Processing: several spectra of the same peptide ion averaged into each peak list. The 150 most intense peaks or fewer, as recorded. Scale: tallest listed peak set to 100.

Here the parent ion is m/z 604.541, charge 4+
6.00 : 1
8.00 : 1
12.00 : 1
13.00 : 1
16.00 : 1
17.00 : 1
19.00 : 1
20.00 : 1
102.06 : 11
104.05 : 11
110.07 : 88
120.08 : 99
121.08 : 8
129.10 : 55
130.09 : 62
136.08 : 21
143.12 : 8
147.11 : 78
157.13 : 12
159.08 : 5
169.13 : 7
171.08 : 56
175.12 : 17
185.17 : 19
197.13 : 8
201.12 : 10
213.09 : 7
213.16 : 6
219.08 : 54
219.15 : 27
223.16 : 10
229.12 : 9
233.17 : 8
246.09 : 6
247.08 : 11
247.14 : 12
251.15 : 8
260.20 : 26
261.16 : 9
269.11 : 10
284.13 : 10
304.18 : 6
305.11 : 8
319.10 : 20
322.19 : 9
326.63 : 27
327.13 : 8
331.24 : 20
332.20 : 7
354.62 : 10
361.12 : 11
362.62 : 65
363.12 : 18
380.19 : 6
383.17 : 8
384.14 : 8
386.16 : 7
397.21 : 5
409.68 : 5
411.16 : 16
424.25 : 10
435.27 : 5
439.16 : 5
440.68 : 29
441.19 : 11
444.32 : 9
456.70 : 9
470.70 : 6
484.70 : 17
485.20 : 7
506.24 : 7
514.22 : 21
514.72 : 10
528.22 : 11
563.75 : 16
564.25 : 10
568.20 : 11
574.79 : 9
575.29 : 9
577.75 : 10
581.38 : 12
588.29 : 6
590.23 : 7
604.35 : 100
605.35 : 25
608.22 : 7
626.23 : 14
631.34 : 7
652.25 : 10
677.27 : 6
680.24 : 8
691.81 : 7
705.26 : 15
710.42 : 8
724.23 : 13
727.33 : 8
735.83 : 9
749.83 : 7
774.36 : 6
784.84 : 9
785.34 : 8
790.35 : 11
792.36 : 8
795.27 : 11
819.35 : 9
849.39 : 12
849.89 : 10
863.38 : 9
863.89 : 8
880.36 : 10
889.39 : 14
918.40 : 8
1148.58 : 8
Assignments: 147.11: y1 +K; 260.20: y2 +I; 331.24: y3 +A; 444.32: y4 +I; 581.38: y5 +H; 710.42: y6 +E; 424.25: y7²⁺ +H; 1148.58: y10 +DAD; 574.79: y10²⁺; 631.34: y11²⁺ +I; 247.08: b2 +DM; 361.12: b4 +GG; 724.23: b7 +LPD[Cation:K]; 795.27: b8 +A; 129.10: y1-H2O; 130.09: y1-NH3; 219.08: a2; 246.09: int(MGG); 322.19: int(HIA); 332.20: int(ALF); 380.19: int(EHI); 435.27: int(HIAI); 439.16: int(DADH); 102.06: E immonium; 104.05: M immonium; 110.07: H immonium; 120.08: F immonium; 121.08: F immonium+i; 575.29: y10²⁺+i
Best match: DMGGLPDALFVIDADHEHIAIK plus a potassium ion in place of a proton (+37.956 Da), site not determined
Chance of being right: 99%
Alternative assignments: nothing close
Protein: Small ribosomal subunit protein uS2 (rpsB, P0A7V0); Location: 153-174; Protein's organism: Escherichia coli

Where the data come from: The specimen is from Escherichia coli. Ion dissociation was performed by HCD.